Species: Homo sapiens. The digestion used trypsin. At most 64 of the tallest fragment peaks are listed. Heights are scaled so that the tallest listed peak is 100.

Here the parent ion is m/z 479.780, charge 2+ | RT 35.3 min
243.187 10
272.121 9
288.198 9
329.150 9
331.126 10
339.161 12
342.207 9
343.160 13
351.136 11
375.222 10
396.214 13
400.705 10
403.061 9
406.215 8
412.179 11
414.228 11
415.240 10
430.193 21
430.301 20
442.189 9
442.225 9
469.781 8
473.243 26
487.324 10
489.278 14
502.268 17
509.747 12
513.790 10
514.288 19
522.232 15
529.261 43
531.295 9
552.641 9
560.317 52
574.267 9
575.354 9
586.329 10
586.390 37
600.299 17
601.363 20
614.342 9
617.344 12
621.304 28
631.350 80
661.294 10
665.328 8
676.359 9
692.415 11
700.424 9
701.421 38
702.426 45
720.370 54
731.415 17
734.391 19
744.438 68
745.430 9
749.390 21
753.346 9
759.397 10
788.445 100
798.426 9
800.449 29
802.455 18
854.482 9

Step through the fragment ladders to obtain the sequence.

The precursor at m/z 479.780, charge 2+, has a neutral mass of 957.545 Da.

y series read C-terminus first; origin at water plus a proton (19.018):
y(n) 430.301: +411.283 = unidentified residues
y(n) 586.390: +156.089 = a gap that may be R, or G + V (this step gives no order)
y(n) 701.421: +115.031 = D
y(n) 788.445: +87.024 = S
Between the last y ion and the whole peptide (MH+): 170.11 = L/I with the terminal +57.02

The b-ion series, read from the N-terminus, with a start of 1.007 (one proton):
b(n) 430.193: +429.186 = unidentified residues
b(n) 529.261: +99.068 = V
b(n) 600.299: +71.038 = A
How far from the last b ion to MH+ minus water? 340.24 = unidentified residues

Across the two ladders, b 430.193 to the complement of y 586.390: 57.02 = G

These singly charged ions give only part of the sequence: [+57.0215]-LSDGVA[gap 340.24]. I and L are not distinguished.

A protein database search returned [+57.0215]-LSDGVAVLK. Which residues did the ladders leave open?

340.24: VLK, 340.247 by calculation
Calculated mass 957.549 Da; observed 957.545 Da.

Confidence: 0.90
Marked peaks:
- y4, 430.30
- y6, 586.39
- y7, 701.42
- y8, 788.45
- b4, 430.19
- b5, 529.26
- b6, 600.30
- y7-H2O++, 342.21
- b4-H2O, 412.18
- internal-DGVA, 343.16